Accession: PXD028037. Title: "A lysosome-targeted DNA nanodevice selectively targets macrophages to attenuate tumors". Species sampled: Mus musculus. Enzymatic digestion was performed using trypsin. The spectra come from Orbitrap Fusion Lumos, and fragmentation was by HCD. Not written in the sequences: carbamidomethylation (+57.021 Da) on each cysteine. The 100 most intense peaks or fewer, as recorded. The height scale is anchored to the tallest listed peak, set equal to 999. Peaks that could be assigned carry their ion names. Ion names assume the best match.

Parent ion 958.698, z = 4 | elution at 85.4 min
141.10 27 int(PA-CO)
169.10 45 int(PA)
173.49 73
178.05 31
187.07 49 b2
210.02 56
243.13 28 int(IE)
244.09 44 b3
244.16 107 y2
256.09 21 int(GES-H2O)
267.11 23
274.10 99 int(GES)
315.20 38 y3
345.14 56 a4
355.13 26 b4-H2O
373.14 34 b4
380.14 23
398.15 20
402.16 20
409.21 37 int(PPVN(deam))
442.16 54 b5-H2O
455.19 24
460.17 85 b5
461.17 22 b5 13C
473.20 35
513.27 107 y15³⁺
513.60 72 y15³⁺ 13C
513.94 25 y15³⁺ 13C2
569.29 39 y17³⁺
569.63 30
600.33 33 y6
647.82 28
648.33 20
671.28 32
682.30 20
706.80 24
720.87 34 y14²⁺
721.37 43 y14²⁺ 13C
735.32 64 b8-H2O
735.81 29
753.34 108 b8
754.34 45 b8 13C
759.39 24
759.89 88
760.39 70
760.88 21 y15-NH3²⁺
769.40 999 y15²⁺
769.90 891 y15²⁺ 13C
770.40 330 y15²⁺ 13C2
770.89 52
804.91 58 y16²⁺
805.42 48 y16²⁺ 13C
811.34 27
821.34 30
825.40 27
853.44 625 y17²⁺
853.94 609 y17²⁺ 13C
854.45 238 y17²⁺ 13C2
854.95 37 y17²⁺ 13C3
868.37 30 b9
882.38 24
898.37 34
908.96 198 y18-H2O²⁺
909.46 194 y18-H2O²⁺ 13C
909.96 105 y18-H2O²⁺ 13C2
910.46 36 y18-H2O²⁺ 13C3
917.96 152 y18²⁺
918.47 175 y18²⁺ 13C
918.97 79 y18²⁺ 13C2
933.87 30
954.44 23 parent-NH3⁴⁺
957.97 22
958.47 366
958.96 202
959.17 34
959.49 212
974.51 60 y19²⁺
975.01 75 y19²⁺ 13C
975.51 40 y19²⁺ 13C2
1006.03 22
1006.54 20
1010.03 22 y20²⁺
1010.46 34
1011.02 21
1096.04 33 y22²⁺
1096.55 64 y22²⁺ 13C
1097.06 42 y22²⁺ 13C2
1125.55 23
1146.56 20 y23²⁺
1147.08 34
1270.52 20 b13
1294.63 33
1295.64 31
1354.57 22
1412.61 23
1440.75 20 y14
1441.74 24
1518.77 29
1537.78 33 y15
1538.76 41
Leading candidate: GEGESPPVN(deam)GTDEAAGATGDAIEPAPPSQEAEAKGEVAPK (probable)
Mods: deamidation on N9 | Intensity explained: 76% | Bonds covered: 19 of 39 | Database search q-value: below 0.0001 | Protein: MARCKS-related protein (Marcksl1, P28667) | Residues: 44-83 | Protein's organism: Mus musculus | Stretches of unproven order: G1-E2, P6-V8, G10-E13, A14-A17, G19-D20, P27-K34, G35-V37, P39-K40